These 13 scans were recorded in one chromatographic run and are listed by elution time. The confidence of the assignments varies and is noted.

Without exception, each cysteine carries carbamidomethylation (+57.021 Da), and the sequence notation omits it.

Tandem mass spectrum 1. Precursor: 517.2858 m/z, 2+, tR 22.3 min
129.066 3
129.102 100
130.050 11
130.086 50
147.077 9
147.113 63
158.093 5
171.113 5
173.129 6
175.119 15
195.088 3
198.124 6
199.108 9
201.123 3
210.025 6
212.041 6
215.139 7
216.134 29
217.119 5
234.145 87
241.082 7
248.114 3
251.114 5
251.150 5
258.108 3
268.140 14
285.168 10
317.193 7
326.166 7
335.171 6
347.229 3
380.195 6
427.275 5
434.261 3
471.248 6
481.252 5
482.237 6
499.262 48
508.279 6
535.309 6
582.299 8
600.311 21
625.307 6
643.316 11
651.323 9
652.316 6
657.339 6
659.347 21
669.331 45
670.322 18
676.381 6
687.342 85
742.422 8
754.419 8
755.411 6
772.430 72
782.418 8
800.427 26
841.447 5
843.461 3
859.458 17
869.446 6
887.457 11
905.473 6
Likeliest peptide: QRVDTSISK (prob. 99%)
Peaks accounted for: y1-H2O+ 129.10, y1-NH3+ 130.09, y1+ 147.11, int. SI-CO 173.13, int. SI 201.12, y2-H2O+ 216.13, y2-NH3+ 217.12, y2+ 234.15, b2-NH3+ 268.14, b2+ 285.17, b6-H2O++ 335.17, y3+ 347.23, y4+ 434.26, b4-H2O+ 481.25, b4-NH3+ 482.24, b4+ 499.26, precursor-H2O++ 508.28, y5+ 535.31, b5-H2O+ 582.30, b5+ 600.31, a6+ 659.35, b6-H2O+ 669.33, b6-NH3+ 670.32, b6+ 687.34, a7+ 772.43, b7-H2O+ 782.42, b7+ 800.43, a8+ 859.46, b8-H2O+ 869.45, b8+ 887.46

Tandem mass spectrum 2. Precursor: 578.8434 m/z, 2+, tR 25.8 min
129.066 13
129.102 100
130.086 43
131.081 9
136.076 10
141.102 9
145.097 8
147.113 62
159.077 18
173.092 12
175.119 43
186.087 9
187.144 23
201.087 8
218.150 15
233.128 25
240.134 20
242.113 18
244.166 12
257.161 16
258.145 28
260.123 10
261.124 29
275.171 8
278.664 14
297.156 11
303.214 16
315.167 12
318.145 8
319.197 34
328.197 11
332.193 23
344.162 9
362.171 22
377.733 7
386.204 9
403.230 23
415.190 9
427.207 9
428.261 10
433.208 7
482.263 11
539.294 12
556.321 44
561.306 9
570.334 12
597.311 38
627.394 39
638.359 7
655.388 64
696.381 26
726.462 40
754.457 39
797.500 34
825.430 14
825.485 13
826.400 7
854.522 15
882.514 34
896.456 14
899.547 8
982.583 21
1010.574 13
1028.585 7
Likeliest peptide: RATVQVVAGQK (prob. 99%)
Peaks accounted for: int. AG 129.07, y1-H2O+ 129.10, y1-NH3+ 130.09, int. AT-CO 145.10, y1+ 147.11, int. AT 173.09, int. GQ 186.09, y2-H2O+ 257.16, y2-NH3+ 258.15, y2+ 275.17, b5++ 278.66, y3-NH3+ 315.17, b6++ 328.20, y3+ 332.19, b7++ 377.73, y4-NH3+ 386.20, y4+ 403.23, b4+ 428.26, b5-NH3+ 539.29, b5+ 556.32, precursor-NH3++ 570.33, a6+ 627.39, b6-NH3+ 638.36, b6+ 655.39, a7+ 726.46, b7+ 754.46, a9+ 854.52, b9+ 882.51, a10+ 982.58, b10+ 1010.57

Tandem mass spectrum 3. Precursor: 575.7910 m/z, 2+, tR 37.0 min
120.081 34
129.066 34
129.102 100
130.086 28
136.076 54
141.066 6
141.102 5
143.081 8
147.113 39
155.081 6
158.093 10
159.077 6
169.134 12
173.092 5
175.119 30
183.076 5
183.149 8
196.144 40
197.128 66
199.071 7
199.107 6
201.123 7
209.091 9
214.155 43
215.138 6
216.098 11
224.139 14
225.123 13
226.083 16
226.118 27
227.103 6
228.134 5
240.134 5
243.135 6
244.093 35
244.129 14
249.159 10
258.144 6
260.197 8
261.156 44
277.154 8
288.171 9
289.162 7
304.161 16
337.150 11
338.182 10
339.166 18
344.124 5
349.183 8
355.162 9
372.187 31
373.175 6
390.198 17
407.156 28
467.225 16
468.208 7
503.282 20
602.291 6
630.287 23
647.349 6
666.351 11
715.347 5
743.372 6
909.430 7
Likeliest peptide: QINEYIENK (prob. 99%)
Peaks accounted for: y1-H2O+ 129.10, y1-NH3+ 130.09, immonium Y 136.08, y1+ 147.11, a2+ 214.16, b2-H2O+ 224.14, b2-NH3+ 225.12, y2-NH3+ 244.13, y2+ 261.16, b3-H2O+ 338.18, b3-NH3+ 339.17, y3-H2O+ 372.19, y3-NH3+ 373.18, y3+ 390.20, int. NEY 407.16, b4-H2O+ 467.23, b4-NH3+ 468.21, y4+ 503.28, b5-H2O+ 630.29, y5+ 666.35, b6-H2O+ 743.37, y7+ 909.43

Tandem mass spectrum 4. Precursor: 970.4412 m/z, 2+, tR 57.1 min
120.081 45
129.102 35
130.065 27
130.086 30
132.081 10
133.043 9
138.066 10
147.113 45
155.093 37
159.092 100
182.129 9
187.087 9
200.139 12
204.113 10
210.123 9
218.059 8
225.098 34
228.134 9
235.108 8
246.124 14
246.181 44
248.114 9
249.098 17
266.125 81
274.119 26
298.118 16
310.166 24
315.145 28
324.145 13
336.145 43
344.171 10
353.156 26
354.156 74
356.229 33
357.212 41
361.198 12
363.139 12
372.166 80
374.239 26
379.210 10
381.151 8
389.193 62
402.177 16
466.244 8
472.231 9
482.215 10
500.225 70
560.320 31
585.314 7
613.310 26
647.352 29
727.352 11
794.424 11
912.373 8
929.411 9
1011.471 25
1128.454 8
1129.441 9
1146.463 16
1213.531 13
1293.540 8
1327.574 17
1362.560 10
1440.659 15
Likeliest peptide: FSHQLNSDGCFSWQVK (prob. 99%)
Peaks accounted for: immonium F 120.08, y1-H2O+ 129.10, y1-NH3+ 130.09, immonium C(cam) 133.04, y1+ 147.11, immonium W 159.09, int. LN-CO 200.14, int. GC 218.06, int. SH 225.10, int. LN 228.13, b2+ 235.11, int. SW-CO 246.12, y2+ 246.18, int. HQ 266.13, int. SW 274.12, int. WQ 315.15, a3+ 344.17, int. SHQ 353.16, b3-H2O+ 354.16, y3-H2O+ 356.23, y3-NH3+ 357.21, b3+ 372.17, y3+ 374.24, int. HQL 379.21, int. SWQ 402.18, int. SHQL 466.24, a4+ 472.23, b4-H2O+ 482.22, b4+ 500.23, y4+ 560.32, a5+ 585.31, b5+ 613.31, y5+ 647.35, b6+ 727.35, y6+ 794.42, b8+ 929.41, y8+ 1011.47, b10-H2O+ 1128.45, b10-NH3+ 1129.44, b10+ 1146.46, y10+ 1213.53, b11+ 1293.54, y11+ 1327.57, b12-H2O+ 1362.56, y12+ 1440.66

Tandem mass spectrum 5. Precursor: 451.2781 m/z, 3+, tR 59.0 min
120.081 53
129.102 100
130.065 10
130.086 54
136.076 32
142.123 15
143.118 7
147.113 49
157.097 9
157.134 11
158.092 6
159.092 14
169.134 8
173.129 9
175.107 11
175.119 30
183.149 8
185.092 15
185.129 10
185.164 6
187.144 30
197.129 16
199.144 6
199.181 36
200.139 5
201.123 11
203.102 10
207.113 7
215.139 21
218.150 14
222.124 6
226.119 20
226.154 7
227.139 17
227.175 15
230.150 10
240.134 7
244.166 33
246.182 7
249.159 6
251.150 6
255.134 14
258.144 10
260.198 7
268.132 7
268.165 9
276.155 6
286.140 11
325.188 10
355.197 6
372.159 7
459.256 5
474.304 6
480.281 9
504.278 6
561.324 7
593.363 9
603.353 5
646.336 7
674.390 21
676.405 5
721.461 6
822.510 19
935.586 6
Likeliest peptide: ITTTITKLSFVK (prob. 99%)
Peaks accounted for: immonium F 120.08, y1-H2O+ 129.10, y1-NH3+ 130.09, y1+ 147.11, a2+ 187.14, y3++ 197.13, b2+ 215.14, y2+ 246.18, y4+ 480.28, y5+ 593.36, y6+ 721.46, y7+ 822.51, y8+ 935.59

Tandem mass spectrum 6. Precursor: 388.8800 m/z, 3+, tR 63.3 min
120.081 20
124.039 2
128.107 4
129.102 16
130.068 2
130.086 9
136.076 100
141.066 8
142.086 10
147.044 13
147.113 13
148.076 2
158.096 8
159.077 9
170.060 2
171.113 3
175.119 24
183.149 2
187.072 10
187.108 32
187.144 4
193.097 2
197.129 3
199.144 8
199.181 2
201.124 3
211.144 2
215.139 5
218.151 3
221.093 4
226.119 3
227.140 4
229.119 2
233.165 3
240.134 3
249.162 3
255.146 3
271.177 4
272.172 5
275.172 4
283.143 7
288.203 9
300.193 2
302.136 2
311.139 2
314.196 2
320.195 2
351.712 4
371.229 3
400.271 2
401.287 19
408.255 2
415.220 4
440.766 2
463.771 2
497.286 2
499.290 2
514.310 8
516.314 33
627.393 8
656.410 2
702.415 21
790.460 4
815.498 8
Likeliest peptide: KAAVKEFEDK (prob. 80%); or something else (prob. 20%)
Peaks accounted for: immonium F 120.08, y1-H2O+ 129.10, y1-NH3+ 130.09, y1+ 147.11, b3+ 271.18, b6++ 314.20, b6+ 627.39

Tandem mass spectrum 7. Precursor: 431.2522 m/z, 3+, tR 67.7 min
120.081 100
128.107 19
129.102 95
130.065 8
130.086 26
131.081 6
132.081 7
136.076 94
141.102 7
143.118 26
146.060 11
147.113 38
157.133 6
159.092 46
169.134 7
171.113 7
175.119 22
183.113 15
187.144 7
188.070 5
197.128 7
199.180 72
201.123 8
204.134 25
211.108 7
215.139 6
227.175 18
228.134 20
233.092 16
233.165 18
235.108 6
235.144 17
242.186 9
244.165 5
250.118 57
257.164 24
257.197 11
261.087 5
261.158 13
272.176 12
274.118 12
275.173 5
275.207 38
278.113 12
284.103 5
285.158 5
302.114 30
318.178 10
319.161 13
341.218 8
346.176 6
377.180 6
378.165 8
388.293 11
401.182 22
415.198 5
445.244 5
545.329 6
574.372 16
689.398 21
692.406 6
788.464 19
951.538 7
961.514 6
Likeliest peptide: LLNYVDWIKK (prob. 99%)
Peaks accounted for: y1-H2O+ 129.10, y1-NH3+ 130.09, immonium Y 136.08, y1+ 147.11, immonium W 159.09, a2+ 199.18, b2+ 227.18, y2-H2O+ 257.20, y2+ 275.21, b3+ 341.22, int. NYV 377.18, int. YVD 378.17, y3+ 388.29, int. VDW 401.18, int. DWI 415.20, y4+ 574.37, y5+ 689.40, y6+ 788.46, y7+ 951.54

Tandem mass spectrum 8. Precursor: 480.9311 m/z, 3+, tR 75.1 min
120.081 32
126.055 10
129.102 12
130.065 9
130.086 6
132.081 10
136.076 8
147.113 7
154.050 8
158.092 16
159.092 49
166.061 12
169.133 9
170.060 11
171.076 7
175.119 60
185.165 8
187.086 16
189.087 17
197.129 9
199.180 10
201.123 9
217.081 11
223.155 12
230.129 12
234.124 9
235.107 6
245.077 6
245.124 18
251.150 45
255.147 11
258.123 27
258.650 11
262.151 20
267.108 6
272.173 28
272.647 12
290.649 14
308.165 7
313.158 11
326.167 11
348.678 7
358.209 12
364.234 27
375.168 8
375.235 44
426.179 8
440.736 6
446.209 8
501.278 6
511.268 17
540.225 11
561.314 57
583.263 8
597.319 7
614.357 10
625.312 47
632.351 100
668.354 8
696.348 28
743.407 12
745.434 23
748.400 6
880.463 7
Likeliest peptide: LHIM[+15.9949]NALAWLSR (prob. 99%)
Peaks accounted for: y1-NH3+ 158.09, immonium W 159.09, y1+ 175.12, int. LS 201.12, a2+ 223.16, int. AW-CO 230.13, y2-NH3+ 245.12, b2+ 251.15, int. AW 258.12, y2+ 262.15, y4-NH3++ 272.65, y5-NH3++ 308.17, b5++ 313.16, b6++ 348.68, y3-NH3+ 358.21, b3+ 364.23, int. IM[+15.9949]N 375.17, y3+ 375.24, b8++ 440.74, int. IM[+15.9949]NA 446.21, b4+ 511.27, y4+ 561.31, a5+ 597.32, b5+ 625.31, y5+ 632.35, a6+ 668.35, b6+ 696.35, y6+ 745.43, b8+ 880.46

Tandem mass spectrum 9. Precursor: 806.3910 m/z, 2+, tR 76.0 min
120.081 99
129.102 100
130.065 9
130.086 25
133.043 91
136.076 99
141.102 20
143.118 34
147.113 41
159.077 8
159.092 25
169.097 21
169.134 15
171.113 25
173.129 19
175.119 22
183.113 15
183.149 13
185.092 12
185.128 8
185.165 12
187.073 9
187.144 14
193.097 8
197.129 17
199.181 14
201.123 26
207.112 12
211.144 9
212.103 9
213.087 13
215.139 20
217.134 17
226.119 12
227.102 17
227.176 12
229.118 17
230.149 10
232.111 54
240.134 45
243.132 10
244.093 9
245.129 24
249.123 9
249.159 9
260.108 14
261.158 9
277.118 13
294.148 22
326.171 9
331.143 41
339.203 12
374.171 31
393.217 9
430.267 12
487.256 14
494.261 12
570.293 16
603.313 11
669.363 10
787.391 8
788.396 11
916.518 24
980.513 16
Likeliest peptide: GLCVSDPFELTVM[+15.9949]K (prob. 99%)
Peaks accounted for: immonium F 120.08, y1-H2O+ 129.10, y1-NH3+ 130.09, immonium C(cam) 133.04, a2+ 143.12, y1+ 147.11, b2+ 171.11, y2-CH4SO+ 230.15, y2-NH3+ 277.12, y2+ 294.15, b3+ 331.14, int. PFE 374.17, y3+ 393.22, y4-CH4SO+ 430.27, int. PFEL 487.26, y4+ 494.26, y8-CH4SO+ 916.52, y8+ 980.51

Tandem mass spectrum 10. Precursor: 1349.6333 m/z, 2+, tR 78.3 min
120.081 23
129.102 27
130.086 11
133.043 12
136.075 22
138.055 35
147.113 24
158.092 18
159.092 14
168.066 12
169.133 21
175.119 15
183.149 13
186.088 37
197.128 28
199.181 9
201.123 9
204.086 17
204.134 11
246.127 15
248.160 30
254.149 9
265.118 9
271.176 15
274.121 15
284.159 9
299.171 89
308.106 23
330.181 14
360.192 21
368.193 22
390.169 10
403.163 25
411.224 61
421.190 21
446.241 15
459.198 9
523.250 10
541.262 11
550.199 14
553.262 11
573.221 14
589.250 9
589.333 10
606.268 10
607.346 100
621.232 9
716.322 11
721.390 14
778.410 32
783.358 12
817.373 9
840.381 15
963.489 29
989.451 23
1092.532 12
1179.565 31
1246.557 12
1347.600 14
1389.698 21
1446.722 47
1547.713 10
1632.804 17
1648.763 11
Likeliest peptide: NALFCLEM[+15.9949]AWGPISEGQGNPVYTK (prob. 99%)
Peaks accounted for: immonium F 120.08, y1-H2O+ 129.10, y1-NH3+ 130.09, immonium C(cam) 133.04, immonium Y 136.08, y1+ 147.11, a2+ 158.09, immonium W 159.09, int. PV-CO 169.13, b2+ 186.09, int. PV 197.13, int. IS 201.12, int. CL-CO 246.13, y2+ 248.16, int. YT 265.12, a3+ 271.18, int. CL 274.12, b3+ 299.17, int. FC 308.11, int. PVY 360.19, int. GNPV 368.19, int. LEM[+15.9949] 390.17, int. CLE 403.16, y3+ 411.22, int. LFC 421.19, b4+ 446.24, int. CLEM[+15.9949] 550.20, y5-H2O+ 589.33, b5+ 606.27, y5+ 607.35, y6+ 721.39, y7+ 778.41, y9+ 963.49, y10+ 1092.53, y11+ 1179.57, y13+ 1389.70, y14+ 1446.72, y15+ 1632.80

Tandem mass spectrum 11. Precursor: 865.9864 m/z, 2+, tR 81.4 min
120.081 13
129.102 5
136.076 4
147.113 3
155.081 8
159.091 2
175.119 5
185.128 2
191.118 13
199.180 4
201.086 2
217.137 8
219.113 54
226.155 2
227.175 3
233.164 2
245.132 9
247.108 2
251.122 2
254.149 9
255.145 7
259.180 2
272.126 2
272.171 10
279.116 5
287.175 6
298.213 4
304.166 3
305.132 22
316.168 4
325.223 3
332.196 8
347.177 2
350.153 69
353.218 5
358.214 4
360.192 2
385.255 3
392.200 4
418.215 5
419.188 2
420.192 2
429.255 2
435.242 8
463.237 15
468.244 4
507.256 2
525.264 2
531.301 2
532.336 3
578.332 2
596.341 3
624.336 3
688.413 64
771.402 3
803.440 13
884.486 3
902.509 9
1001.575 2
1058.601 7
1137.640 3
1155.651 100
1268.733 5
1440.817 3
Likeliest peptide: AFMLIPGVVDGVFLPR (prob. 99%)
Peaks accounted for: immonium F 120.08, int. PG 155.08, y1+ 175.12, a2+ 191.12, int. LI-CO 199.18, int. ML-CO 217.14, b2+ 219.11, int. LI 227.18, int. ML 245.13, int. FM-CO 251.12, int. PGV 254.15, y2-NH3+ 255.15, int. VDG 272.13, y2+ 272.17, int. FM 279.12, int. GVF 304.17, b3+ 350.15, int. PGVV 353.22, int. MLI 358.21, y3+ 385.26, int. FML 392.20, a4+ 435.24, b4+ 463.24, int. PGVVD 468.24, int. PGVVDG 525.26, y11++ 578.33, y6+ 688.41, y7+ 803.44, y8+ 902.51, y9+ 1001.58, y10+ 1058.60, y11-H2O+ 1137.64, y11+ 1155.65, y12+ 1268.73

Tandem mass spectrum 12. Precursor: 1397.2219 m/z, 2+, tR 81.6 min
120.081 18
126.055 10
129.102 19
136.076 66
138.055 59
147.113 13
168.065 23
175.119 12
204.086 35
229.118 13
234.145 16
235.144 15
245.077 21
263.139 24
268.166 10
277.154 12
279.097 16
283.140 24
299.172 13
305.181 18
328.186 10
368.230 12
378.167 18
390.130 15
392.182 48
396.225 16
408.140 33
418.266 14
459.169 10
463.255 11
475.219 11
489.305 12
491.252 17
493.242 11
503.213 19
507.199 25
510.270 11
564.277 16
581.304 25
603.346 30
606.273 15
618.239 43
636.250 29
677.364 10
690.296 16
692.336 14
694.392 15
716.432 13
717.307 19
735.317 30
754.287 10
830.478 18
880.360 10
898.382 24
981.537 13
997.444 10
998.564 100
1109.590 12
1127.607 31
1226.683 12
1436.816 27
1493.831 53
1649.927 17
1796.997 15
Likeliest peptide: EDYLDVYVFGVGPLVEPANINALASK (prob. 99%)
Peaks accounted for: immonium F 120.08, y1-H2O+ 129.10, immonium Y 136.08, y1+ 147.11, int. LD 229.12, y2+ 234.15, int. VY-CO 235.14, b2+ 245.08, int. VY 263.14, int. GPL 268.17, int. YL 277.15, int. DY 279.10, int. PAN 283.14, int. ANI 299.17, y3+ 305.18, int. LDV 328.19, int. DVY 378.17, b3-H2O+ 390.13, int. DYL 392.18, int. PANI 396.23, b3+ 408.14, y4+ 418.27, y5+ 489.31, int. YLDV 491.25, b4-H2O+ 503.21, int. PANIN 510.27, int. PANINA 581.30, y6+ 603.35, b5-H2O+ 618.24, b5+ 636.25, y7+ 716.43, b6-H2O+ 717.31, b6+ 735.32, y8+ 830.48, b7+ 898.38, y10-NH3+ 981.54, b8+ 997.44, y10+ 998.56, y11-H2O+ 1109.59, y11+ 1127.61, y12+ 1226.68, y14+ 1436.82, y15+ 1493.83, y17+ 1649.93, y18+ 1797.00

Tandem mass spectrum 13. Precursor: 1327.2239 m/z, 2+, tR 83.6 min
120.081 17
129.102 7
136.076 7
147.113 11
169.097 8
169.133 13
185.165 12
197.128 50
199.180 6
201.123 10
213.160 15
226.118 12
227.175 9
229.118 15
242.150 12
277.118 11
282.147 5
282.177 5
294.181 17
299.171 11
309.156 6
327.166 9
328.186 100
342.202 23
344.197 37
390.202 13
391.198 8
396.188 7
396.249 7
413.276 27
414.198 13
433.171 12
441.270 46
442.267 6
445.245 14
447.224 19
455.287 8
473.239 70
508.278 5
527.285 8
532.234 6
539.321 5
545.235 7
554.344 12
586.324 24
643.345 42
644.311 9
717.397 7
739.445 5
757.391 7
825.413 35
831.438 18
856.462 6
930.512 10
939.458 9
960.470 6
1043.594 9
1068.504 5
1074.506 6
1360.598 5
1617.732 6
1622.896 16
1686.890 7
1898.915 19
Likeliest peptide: IVDLIQGLDPQTAM[+15.9949]VLVNYIFFK (prob. 99%)
Peaks accounted for: immonium F 120.08, y1-H2O+ 129.10, immonium Y 136.08, y1+ 147.11, a2+ 185.17, b2+ 213.16, y2+ 294.18, int. IQG 299.17, int. PQT-H2O 309.16, int. PQT 327.17, b3+ 328.19, int. DLI 342.20, int. NYI 391.20, a4+ 413.28, int. QGLD 414.20, b4+ 441.27, int. PQTAM[+15.9949] 545.24, int. PQTAM[+15.9949]V 644.31, y5+ 717.40, y6+ 831.44, y7+ 930.51, y8+ 1043.59, y14-CH4SO+ 1622.90, y14+ 1686.89

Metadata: Digestion was done with trypsin. These spectra were measured on Q Exactive.